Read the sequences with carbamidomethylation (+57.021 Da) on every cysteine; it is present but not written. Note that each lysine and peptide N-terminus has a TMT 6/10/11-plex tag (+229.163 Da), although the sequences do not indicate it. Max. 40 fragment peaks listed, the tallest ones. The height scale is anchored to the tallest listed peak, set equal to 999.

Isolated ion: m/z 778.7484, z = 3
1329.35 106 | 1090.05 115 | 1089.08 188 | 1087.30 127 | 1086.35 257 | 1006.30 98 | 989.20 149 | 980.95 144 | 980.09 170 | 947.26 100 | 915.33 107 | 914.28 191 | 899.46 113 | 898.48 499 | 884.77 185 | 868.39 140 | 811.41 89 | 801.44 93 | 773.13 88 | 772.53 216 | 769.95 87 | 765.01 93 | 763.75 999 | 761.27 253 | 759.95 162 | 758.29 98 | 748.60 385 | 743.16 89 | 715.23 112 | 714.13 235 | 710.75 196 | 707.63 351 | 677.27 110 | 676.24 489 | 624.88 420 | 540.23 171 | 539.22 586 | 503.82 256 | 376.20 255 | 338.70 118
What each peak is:
ion	m/z
y1	376.20
y2	539.22
y3	676.24
y3^2	338.70
y6	1006.30
y6^2	503.82
y8^2	624.88
y10^2	710.75
b4	714.13
b6	914.28
b8	1086.35
b14^2	898.48
b15^2 or y15-H2O^2	980.09
y15^2 or y6-NH3	989.20
y2+i	540.23
y3+i	677.27
b4+i	715.23
b6+i	915.33
b8+i	1087.30
ID: QGWITVGDLEGCIHYK - firm, 99%
PTMs: only the fixed ones
Error: -0.4 ppm
Matched intensity: 53%
Cleavages seen: 7 of 15
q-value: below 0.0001
Taxon: Mus musculus
Order not shown by the fragments: Q1-I4, T5-V6, G7-D8, L9-E10, G11-I13

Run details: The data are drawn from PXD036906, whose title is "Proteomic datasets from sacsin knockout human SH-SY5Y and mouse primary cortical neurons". Organism: Mus musculus. The digestion used trypsin. Fragmented by CID. MS2 resolution: low (0.5 m/z tolerance).